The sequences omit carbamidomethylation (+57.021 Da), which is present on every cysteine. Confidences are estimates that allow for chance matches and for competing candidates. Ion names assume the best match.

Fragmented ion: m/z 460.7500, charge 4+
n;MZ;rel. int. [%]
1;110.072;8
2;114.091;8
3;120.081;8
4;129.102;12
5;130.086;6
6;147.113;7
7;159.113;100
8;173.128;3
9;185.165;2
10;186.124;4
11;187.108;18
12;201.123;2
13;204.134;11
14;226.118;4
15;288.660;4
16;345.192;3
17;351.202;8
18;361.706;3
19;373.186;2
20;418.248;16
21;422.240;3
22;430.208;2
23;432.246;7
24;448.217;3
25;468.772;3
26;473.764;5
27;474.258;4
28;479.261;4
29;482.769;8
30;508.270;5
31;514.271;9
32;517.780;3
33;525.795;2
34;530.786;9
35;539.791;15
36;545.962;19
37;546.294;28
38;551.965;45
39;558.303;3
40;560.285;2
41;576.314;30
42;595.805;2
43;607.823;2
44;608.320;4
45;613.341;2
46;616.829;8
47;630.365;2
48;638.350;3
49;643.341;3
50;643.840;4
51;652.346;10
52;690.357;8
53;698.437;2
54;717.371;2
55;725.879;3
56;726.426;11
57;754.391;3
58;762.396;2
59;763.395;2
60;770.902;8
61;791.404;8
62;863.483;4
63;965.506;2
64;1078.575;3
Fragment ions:
147.113 y1 +K
204.134 y2 +G
351.202 y3 +F
422.240 y4 +A
479.261 y5 +G
576.314 y6 +P
288.660 y6++
690.357 y7 +N
791.404 y8 +T
770.902 y14++
514.271 y14+++
551.965 y15+++ +L
187.108 b2 +SV
546.294 b15+++
129.102 y1-H2O
130.086 y1-NH3
186.124 y2-H2O
762.396 y14-NH3++
159.113 a2
173.128 int LS-CO
201.123 int LS
226.118 int PGA
373.186 int PGAF
430.208 int PGAFG
110.072 imm(H)
120.081 imm(F)
Top hit: SVLSIRQQHTNPGAFGK, 99%
Chemical formula: C80H130N26O24
Precursor error: -2.3 ppm
Share of listed intensity explained: 64%
Protein match: Nucleoside diphosphate-linked moiety X motif 6 (NUDT6, P53370)
Residues: 204-220
Species: Homo sapiens
Stretches of unproven order: S1-V2, S4-H9

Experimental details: Sample origin: Homo sapiens. Cleavage enzyme: trypsin. Precursors were fragmented using HCD.